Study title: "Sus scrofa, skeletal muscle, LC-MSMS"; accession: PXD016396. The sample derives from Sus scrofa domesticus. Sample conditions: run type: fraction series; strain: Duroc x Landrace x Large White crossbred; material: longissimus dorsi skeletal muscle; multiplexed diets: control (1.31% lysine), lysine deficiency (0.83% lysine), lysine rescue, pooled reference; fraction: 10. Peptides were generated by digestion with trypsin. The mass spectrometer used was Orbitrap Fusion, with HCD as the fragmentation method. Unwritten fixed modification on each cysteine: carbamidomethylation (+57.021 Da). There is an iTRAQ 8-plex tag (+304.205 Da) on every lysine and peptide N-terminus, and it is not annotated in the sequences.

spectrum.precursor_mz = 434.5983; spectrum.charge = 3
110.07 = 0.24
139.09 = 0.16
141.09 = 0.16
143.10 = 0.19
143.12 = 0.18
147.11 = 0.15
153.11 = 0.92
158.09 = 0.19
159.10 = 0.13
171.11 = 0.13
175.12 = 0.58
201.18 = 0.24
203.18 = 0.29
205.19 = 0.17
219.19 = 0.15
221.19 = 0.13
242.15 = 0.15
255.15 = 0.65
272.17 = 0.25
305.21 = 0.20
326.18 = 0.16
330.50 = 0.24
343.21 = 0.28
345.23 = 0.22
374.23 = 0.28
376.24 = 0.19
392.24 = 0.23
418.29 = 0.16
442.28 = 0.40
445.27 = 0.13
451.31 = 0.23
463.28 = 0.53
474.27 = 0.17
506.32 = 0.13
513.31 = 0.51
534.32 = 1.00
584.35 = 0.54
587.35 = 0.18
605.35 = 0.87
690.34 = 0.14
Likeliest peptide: SAAALAAVAPR [confident, 99%]
Calculated monoisotopic mass: 1300.7770 Da; Matched intensity: 60%; Bond coverage: 10 of 10; Neutral mass: 1300.773 Da
Explained peaks:
- b3, 534.32
- b4, 605.35
- y2-17, 255.15
- y1, 175.12
- y6, 584.35
- b2, 463.28
- y5, 513.31
- y4, 442.28
- y3, 343.21
- y2, 272.17
- b1, 392.24
- y1-17, 158.09
- internal-AV-28, 143.12
- b4-18, 587.35
- y3-17, 326.18
- internal-AAV, 242.15
- a3, 506.32
- b2-18, 445.27
- internal-AV, 171.11